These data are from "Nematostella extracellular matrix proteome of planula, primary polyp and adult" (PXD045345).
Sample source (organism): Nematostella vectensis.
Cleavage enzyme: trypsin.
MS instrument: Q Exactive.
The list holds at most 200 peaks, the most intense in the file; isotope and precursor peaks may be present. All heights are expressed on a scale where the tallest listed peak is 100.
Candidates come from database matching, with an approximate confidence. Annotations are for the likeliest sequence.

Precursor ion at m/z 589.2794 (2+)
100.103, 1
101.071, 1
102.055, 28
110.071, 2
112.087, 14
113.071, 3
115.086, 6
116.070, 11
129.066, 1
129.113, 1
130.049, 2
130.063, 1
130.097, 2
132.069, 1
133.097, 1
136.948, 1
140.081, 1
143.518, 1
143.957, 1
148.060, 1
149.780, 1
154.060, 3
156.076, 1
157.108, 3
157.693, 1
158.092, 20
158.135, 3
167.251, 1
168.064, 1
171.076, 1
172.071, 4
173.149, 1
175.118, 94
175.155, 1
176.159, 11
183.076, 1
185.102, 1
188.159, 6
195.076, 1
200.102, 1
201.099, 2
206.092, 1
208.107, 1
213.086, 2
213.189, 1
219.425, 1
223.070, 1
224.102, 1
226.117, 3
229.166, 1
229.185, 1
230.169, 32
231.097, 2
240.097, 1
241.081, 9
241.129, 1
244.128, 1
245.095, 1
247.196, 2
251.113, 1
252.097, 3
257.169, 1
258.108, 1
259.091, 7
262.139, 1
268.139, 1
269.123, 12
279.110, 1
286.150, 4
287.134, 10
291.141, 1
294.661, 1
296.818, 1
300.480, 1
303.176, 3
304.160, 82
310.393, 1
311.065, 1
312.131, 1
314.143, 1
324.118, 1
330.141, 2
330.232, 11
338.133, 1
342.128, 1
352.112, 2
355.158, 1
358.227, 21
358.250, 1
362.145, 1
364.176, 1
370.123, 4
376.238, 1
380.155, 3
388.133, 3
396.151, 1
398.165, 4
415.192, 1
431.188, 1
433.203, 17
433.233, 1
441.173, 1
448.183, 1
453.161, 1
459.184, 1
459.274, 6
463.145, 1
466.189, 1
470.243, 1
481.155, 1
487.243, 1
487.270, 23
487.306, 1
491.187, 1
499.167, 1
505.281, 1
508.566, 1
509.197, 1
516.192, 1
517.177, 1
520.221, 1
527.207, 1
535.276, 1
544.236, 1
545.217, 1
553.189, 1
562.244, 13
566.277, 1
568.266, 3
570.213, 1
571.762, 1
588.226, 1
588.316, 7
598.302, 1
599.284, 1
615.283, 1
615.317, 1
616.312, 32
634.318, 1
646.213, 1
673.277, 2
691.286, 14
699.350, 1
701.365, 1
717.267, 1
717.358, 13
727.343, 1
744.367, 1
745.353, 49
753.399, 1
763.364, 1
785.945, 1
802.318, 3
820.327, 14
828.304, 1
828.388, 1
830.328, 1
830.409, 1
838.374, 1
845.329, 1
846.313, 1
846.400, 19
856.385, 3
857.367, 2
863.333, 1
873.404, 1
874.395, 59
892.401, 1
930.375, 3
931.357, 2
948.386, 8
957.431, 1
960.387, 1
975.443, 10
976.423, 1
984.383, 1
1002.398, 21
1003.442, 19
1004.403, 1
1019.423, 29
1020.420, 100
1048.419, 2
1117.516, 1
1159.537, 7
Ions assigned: y1 +R = 175.12; y2 +E = 304.16; y3 +E = 433.20; y4 +E = 562.24; y5 +E = 691.29; y6 +E = 820.33; b1 +(tmt)-Q = 358.23; b2 +E = 487.27; b3 +E = 616.31; b4 +E = 745.35; b5 +E = 874.40; b6 +E = 1003.44; y1-H2O = 157.11; y1-NH3 = 158.09; y2-H2O = 286.15; y2-NH3 = 287.13; y3-H2O = 415.19; y4-H2O = 544.24; y4-NH3 = 545.22; y5-H2O = 673.28; y6-H2O = 802.32; b2-NH3 = 470.24; b3-H2O = 598.30; b3-NH3 = 599.28; b4-H2O = 727.34; b5-H2O = 856.39; b5-NH3 = 857.37; a1 = 330.23; a2 = 459.27; a4 = 717.36; a5 = 846.40; a6 = 975.44; internal EE-CO = 231.10; internal EE-H2O = 241.08; internal EE = 259.09; internal EEE-H2O = 370.12; internal EEE = 388.13; internal EEEE = 517.18; imm Q = 101.07; imm E = 102.06; imm R-NH3 = 112.09; imm R = 129.11; whole tag = 230.17
Best hit: (tmt)-QEEEEER
Conf.: 0.99
Molecular formula: C44[13C]4H77N12[15N]O21
Calculated monoisotopic mass: 1176.5462 Da
Intensity explained: 66%
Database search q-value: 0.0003
Measured neutral mass: 1176.544 Da
Residues whose order the peaks leave open: none